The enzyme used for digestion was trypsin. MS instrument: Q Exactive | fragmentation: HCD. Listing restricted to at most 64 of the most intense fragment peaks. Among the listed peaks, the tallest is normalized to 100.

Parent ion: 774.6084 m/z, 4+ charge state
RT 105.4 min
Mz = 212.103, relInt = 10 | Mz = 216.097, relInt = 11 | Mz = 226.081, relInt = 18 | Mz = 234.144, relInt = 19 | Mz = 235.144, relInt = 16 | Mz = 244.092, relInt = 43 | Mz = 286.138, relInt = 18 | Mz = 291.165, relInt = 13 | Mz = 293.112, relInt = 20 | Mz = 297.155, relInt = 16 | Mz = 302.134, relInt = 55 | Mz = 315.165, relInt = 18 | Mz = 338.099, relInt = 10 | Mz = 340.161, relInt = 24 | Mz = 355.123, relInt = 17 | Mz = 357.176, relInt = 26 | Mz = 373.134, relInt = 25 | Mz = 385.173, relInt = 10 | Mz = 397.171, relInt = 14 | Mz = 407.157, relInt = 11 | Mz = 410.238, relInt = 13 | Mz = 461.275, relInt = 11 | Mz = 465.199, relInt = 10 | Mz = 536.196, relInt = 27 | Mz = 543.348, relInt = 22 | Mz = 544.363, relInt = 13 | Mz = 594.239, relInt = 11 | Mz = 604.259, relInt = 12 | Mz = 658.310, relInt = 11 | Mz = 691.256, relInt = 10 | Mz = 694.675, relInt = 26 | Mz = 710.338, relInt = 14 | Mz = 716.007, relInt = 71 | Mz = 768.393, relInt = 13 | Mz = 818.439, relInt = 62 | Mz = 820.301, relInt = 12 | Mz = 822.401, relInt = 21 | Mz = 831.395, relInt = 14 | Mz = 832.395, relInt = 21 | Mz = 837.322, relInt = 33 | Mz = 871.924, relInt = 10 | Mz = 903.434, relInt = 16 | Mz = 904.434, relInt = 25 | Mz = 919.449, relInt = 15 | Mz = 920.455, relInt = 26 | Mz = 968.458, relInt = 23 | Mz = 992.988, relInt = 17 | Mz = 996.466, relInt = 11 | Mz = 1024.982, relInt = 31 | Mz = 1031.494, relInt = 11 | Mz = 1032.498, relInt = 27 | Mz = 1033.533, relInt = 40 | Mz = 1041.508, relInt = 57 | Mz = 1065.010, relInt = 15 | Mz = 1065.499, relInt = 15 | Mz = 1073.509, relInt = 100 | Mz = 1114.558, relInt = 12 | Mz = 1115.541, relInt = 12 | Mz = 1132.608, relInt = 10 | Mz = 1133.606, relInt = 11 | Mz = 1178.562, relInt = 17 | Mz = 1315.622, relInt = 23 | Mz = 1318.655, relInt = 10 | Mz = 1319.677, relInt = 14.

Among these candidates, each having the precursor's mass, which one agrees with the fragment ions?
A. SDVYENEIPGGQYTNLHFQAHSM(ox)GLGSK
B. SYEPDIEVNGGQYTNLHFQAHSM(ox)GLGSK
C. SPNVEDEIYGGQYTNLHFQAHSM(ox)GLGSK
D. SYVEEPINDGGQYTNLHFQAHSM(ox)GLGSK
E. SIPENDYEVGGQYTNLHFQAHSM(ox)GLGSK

A. Counting the matched b and y ions gives 18 for A, 12 for B, 12 for C, 12 for D and 12 for E.

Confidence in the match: high
Annotation:
1073.509  y20++
716.007  y20+++
1041.508  y20-CH4SO++
302.134  b3
837.322  b7
1024.982  y19++
536.196  YENE internal
357.176  NEI internal
373.134  ENE internal
340.161  PGGQ internal
1315.622  y12
832.395  y8
822.401  y15++
234.144  y2
315.165  GLGS internal
1178.562  y11
992.988  y19-CH4SO++
355.123  ENE-H2O internal
903.434  y9
291.165  y3
768.393  y8-CH4SO
1114.558  y11-CH4SO
820.301  b7-NH3
1031.494  y10
461.275  y5
407.157  YEN internal
658.310  y12++
996.466  y18++
594.239  b5
465.199  b4
212.103  PGG internal
691.256  b6-NH3